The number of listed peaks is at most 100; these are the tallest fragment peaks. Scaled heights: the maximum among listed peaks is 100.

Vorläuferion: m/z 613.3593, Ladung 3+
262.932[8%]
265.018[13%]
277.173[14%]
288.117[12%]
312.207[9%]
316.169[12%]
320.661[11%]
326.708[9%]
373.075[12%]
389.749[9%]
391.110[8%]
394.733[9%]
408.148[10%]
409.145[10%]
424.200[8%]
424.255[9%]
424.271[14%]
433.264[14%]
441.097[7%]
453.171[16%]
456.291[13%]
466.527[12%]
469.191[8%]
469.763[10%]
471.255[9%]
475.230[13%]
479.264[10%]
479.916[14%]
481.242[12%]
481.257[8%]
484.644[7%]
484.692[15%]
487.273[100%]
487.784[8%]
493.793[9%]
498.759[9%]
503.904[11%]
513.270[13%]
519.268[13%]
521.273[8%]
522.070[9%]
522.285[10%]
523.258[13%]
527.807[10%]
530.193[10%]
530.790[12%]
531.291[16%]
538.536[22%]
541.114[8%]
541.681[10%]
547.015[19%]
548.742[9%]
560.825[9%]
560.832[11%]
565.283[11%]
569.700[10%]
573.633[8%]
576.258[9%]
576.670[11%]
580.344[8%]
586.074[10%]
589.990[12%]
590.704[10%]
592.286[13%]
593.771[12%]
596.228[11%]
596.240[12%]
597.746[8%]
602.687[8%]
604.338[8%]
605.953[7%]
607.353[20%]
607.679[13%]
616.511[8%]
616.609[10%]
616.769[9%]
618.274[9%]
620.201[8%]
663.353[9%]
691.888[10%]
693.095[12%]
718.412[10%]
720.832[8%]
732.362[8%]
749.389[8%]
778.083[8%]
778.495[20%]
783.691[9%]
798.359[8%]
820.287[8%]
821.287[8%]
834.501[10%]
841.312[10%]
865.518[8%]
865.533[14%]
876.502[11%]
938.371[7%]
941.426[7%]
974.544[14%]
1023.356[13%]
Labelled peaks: b5^2+ at 277.173 | b7^2+ at 389.749 | b8-18^2+ at 424.255 | b8^2+ at 433.264 | b4 at 456.291 | int PSASK at 471.255 | y9^2+ at 487.273 | y10-17^2+ at 522.285 | y10^2+ at 530.790 | y10^2+ M+1 at 531.291 | b11^2+ at 560.825 | b12^2+ at 604.338 | parent-18^3+ at 607.353 | parent-17^3+ at 607.679 | y13^2+ at 691.888 | y6 at 718.412 | b7 at 778.495 | b8 at 865.518 | y8 at 876.502
Call: VVRTPPKSPSASKSRLQ
Match probability: 90%
Alternatives: n/a
Formula: C79H140N26O24
Precursor error: +1.5 ppm
Matched intensity: 27%
Backbone bonds with an ion: 7 of 16
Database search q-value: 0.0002
Protein match: Microtubule-associated protein tau (Mapt, P10637)
Position in protein: 520-536
Species: Mus musculus
Order not shown by the fragments: V1-T4, P6-K7, S10-A11, K13-Q17

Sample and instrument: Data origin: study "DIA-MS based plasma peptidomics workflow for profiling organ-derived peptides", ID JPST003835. Sample organism: Mus musculus. Recorded for this sample: material: cerebellum; extract: endogenous peptide extract. The analysis was done without digesting the sample with a protease. Acquisition was done on timsTOF HT.